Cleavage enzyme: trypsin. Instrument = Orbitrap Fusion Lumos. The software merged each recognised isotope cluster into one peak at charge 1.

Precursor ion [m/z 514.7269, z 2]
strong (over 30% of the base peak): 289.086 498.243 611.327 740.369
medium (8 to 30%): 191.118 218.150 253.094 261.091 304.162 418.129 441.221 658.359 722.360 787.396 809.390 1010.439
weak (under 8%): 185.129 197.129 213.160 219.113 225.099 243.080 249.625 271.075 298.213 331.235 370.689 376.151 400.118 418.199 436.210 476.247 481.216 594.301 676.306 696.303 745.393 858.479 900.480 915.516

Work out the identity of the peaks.
- 304.162: y2 +ER
- 441.221: y3 +H
- 498.243: y4 +G
- 249.625: y4²⁺
- 611.327: y5 +L
- 740.369: y6 +E
- 370.689: y6²⁺
- 436.210: y7²⁺ +M
- 289.086: b2 +[+27.9949]-EM
- 418.129: b3 +E
- 481.216: y4-NH3
- 594.301: y5-NH3
- 722.360: y6-H2O
- 271.075: b2-H2O
- 400.118: b3-H2O
- 261.091: a2

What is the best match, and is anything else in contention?
[+27.9949]-EMELGHER
Chance of being right: 85%
Alternative assignments: none

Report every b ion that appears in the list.
b2 and b3.

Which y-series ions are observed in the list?
y2, y3, y4, y5, y6 and y7.

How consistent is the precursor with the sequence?
The calculated value is m/z 514.7269, and the resulting error is 0.0 ppm.